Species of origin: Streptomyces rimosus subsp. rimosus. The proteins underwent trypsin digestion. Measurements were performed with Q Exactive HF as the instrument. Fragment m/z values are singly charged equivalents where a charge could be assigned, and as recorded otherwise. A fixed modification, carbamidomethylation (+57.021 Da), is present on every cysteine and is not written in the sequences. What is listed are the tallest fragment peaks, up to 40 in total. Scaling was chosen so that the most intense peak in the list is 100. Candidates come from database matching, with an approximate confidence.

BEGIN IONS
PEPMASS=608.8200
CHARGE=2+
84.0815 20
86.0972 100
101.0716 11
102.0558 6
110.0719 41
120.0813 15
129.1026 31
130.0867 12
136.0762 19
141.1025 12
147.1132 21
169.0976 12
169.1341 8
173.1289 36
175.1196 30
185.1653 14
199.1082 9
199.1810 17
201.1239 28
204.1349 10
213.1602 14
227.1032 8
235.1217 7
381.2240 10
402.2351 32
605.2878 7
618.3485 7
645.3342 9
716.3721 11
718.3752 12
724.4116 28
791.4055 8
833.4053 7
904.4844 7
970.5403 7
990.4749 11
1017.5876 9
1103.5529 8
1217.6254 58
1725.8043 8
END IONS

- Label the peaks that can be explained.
  147.1132: y_1; 204.1349: y_2; 402.2351: y_4; 716.3721: y_6; 1103.5529: y_11; 201.1239: b_2; 129.1026: y_1-H2O; 130.0867: y_1-NH3; 173.1289: a_2; 84.0815: imm K-NH3; 86.0972: imm L/I; 101.0716: imm Q

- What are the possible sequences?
  LSGGSVWQPTGK
Reliability: 99%